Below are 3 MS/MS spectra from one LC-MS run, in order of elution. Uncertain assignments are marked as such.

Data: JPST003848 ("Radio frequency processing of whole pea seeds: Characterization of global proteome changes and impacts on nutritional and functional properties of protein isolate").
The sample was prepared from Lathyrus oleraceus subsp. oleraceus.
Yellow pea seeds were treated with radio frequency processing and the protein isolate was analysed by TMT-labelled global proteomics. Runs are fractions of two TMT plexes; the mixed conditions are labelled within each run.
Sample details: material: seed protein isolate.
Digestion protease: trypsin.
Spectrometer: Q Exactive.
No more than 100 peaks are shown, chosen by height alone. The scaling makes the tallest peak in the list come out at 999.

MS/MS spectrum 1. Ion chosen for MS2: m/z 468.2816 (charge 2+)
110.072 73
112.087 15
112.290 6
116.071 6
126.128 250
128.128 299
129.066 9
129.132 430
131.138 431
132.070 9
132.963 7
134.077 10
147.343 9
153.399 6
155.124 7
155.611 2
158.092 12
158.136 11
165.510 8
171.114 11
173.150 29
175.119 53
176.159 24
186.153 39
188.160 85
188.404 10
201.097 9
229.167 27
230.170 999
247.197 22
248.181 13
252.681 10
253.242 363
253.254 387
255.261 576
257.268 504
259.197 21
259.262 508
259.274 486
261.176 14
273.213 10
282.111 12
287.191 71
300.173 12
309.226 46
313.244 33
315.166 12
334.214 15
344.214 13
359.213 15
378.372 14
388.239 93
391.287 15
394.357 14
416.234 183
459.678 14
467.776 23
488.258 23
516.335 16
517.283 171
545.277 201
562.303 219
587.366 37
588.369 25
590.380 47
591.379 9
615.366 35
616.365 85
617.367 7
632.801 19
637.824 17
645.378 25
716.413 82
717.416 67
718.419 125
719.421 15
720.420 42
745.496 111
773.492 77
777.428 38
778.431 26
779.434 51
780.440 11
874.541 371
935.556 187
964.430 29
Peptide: unassigned

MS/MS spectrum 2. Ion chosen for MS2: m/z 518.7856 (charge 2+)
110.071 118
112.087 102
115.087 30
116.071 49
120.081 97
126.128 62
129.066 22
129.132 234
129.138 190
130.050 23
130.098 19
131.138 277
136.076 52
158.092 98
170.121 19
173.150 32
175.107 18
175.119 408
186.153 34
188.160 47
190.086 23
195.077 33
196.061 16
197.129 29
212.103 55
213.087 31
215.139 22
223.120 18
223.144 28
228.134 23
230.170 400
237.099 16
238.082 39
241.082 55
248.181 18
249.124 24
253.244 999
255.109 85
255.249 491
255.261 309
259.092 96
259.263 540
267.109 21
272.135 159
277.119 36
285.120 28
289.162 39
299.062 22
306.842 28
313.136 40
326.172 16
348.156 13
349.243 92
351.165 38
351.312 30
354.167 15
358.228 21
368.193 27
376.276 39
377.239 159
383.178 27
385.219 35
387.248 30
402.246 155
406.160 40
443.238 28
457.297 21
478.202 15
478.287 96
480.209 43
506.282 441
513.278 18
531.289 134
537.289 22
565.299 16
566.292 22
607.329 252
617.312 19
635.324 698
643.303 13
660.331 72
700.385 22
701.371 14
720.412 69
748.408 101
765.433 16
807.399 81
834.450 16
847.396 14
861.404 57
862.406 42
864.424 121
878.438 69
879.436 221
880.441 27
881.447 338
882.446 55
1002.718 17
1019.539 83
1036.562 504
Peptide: no confident match

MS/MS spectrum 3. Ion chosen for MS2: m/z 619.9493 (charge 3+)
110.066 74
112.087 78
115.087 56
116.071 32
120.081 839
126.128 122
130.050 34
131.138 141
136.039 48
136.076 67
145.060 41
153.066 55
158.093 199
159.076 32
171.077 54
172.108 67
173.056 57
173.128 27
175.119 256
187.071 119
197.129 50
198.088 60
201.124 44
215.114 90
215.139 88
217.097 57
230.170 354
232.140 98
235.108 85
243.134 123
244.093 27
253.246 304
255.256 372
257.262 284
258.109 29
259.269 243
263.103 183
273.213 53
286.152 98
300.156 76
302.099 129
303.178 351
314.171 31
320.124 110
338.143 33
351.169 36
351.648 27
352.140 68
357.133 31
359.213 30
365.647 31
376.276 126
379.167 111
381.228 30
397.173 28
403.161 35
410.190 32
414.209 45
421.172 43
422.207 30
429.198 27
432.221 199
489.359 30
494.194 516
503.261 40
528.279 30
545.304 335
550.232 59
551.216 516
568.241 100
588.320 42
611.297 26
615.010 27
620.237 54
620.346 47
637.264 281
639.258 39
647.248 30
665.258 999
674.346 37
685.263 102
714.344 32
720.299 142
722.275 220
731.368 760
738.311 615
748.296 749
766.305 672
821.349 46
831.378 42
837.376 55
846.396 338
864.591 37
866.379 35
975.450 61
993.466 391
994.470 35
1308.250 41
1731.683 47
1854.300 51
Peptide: no reliable match